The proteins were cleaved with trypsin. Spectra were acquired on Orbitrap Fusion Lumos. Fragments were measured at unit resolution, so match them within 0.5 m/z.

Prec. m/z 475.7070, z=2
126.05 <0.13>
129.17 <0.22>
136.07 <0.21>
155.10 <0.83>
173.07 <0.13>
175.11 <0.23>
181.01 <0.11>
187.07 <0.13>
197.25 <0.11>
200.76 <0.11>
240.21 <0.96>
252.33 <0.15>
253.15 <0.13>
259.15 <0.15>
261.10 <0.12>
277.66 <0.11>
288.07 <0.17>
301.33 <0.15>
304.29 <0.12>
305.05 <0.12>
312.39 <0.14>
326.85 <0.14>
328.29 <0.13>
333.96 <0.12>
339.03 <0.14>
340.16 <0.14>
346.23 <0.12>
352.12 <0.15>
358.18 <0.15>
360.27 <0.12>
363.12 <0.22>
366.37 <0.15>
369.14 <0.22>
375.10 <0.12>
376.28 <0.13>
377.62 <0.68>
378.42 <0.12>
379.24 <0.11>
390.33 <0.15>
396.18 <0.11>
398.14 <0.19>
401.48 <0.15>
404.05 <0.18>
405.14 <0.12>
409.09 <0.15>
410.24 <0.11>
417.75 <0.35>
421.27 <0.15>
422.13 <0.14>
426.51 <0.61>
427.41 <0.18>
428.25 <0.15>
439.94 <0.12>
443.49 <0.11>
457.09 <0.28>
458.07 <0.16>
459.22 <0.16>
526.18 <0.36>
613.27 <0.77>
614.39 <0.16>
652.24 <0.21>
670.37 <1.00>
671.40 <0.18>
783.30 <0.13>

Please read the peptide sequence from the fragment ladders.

Charge 2+ and m/z 475.7070 put the neutral mass of the precursor at 949.399 Da.

y-ion series, C-terminus onward, starting at 19.018 (water plus a proton):
y1 175.11: +156.09 = R
y3 363.12: +188.01 = a gap that may be G + M, or S + T (this step gives no order)
y4 526.18: +163.06 = Y
y5 613.27: +87.09 = S
y6 670.37: +57.10 = G
y7 783.30: +112.93 = L/I
Step from the last y ion to MH+: 167.11 = an unassigned stretch

So far the sequence reads {167.11}LGSY{188.01}R, with masses in place of the unread parts. Read L as L or I.

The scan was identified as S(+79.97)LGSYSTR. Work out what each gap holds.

S(+79.97) accounts for the 167.11 gap (calc. 166.998).
ST accounts for the 188.01 gap (calc. 188.080).
Calculated mass 949.391 Da; observed 949.399 Da.

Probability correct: 0.99
Peak assignments: 670.37 is y6; 240.21 is b3-H3PO4; 613.27 is y5; 426.51 is prec-H3PO4^2; 526.18 is y4; 175.11 is y1; 363.12 is y3; 136.07 is imm Y; 671.40 is y6 M+1; 614.39 is y5 M+1; 259.15 is y2-NH3; 783.30 is y7